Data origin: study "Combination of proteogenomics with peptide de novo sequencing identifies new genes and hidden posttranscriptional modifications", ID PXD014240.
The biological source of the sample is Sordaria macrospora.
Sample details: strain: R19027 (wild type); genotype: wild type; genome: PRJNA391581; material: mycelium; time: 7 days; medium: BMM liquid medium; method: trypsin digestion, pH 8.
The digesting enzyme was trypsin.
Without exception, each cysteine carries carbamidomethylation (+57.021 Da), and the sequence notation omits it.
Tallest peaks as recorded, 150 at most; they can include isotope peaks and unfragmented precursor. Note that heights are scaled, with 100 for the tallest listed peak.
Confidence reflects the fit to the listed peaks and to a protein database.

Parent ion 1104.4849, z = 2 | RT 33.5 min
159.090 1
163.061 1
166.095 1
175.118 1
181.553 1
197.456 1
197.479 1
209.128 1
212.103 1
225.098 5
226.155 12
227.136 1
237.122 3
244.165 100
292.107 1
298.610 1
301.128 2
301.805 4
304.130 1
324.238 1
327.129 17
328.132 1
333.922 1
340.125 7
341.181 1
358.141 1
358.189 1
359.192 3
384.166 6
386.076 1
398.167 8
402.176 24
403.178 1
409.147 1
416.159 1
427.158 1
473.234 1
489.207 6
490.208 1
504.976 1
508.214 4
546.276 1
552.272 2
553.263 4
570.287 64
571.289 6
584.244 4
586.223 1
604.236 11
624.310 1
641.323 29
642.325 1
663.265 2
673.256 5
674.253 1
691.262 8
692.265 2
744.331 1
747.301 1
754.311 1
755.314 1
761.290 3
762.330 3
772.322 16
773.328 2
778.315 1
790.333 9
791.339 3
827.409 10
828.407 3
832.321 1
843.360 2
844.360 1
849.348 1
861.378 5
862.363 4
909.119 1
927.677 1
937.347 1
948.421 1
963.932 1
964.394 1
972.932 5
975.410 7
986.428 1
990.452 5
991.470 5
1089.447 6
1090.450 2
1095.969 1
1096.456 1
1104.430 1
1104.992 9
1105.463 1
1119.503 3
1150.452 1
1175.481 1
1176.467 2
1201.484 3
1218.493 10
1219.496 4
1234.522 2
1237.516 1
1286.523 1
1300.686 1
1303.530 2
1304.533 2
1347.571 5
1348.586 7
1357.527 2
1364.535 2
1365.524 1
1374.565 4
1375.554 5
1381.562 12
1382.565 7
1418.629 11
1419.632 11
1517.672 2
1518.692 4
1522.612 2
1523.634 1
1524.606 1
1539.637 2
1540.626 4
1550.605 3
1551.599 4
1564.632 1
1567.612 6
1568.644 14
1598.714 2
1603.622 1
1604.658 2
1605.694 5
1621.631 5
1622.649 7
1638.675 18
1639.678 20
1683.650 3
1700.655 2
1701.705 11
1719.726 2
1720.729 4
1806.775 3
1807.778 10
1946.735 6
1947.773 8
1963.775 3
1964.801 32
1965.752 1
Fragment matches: 244.165: y2, 570.287: y5, 1964.801: b17, 641.323: y6, 402.176: b3, 1639.678: b14 isotope, 1638.675: b14, 327.129: internal PND, 772.322: b7-H2O, 226.155: y2-H2O, 1381.562: b12, 1418.629: y12, 1419.632: y12 isotope, 604.236: b5, 827.409: y7, 1218.493: b11, 790.333: b7, 398.167: internal APND, 691.262: b6, 1947.773: b17-NH3, 975.410: b9, 340.125: internal HSD, 1382.565: b12 isotope, 489.207: b4, 384.166: b3-H2O, 1089.447: b10, 571.289: y5 isotope, 673.256: b6-H2O, 225.098: internal HS, 861.378: b8, 990.452: y8, 1621.631: b14-NH3, 1347.571: y11, 553.263: y5-NH3, 1219.496: b11 isotope, 1551.599: b13-NH3 isotope, 359.192: y3, 1550.605: b13-NH3, 237.122: a2, 1806.775: y16, 1119.503: y9, 828.407: y7 isotope, 1201.484: b11-NH3, 791.339: b7 isotope, 843.360: b8-H2O, 552.272: y5-H2O, 773.328: b7-H2O isotope, 1364.535: b12-NH3, 1517.672: y13, 692.265: b6 isotope, 1090.450: b10 isotope, 301.128: internal YH, 490.208: b4 isotope, 473.234: y4, 586.223: b5-H2O, 403.178: b3 isotope, 642.325: y6 isotope, 674.253: b6-H2O isotope, 1095.969: prec-NH3^2, 427.158: internal HSDS, 159.090: W immonium, 341.181: y3-H2O, 227.136: y2-NH3, 212.103: internal PN, 328.132: internal PND isotope, 844.360: b8-H2O isotope
Proposed sequence: TYHSDSVANNEYWAPNDPK, probability 99%
Modifications: none; Elemental formula: C97H134N26O34; Intensity explained: 74%; Bond coverage: 15 of 18; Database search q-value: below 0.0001; Organism: Sordaria macrospora; Observed mass: 2206.955 Da